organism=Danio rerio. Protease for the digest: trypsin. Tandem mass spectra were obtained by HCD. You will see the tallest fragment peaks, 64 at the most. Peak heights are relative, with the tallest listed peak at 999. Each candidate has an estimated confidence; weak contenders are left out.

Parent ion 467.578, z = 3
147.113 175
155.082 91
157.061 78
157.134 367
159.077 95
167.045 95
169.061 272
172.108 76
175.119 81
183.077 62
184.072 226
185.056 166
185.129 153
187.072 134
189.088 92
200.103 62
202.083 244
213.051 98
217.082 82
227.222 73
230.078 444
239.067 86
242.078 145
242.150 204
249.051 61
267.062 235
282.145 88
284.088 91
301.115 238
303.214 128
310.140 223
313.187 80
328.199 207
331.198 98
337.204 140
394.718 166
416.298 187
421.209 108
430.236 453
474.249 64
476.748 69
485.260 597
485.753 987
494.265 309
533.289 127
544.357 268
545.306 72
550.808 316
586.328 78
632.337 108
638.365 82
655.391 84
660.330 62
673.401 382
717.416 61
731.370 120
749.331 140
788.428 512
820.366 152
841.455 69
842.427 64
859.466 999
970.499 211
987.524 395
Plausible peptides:
  NDALQADEQLRK, 0.99
Mods: none
Theoretical neutral mass: 1399.7056 Da
Share of listed intensity explained: 72%
Bonds covered: 10 of 11
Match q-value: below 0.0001
Residues whose order the peaks leave open: N1-D2
Peaks accounted for:
147.11,y1
303.21,y2
416.30,y3
544.36,y4
673.40,y5
337.20,y5(2+)
788.43,y6
394.72,y6(2+)
859.47,y7
430.24,y7(2+)
987.52,y8
494.27,y8(2+)
550.81,y9(2+)
586.33,y10(2+)
230.08,b2
301.12,b3
655.39,y5-H2O
328.20,y5-H2O(2+)
841.46,y7-H2O
970.50,y8-NH3
485.26,y8-H2O(2+)
485.75,y8-NH3(2+)
213.05,b2-NH3
284.09,b3-NH3
202.08,a2
157.13,internal-AL-CO
159.08,internal-DA-CO
172.11,internal-QA-CO
185.13,internal-AL
187.07,internal-DA
200.10,internal-QA
242.15,internal-LQ
313.19,internal-ALQ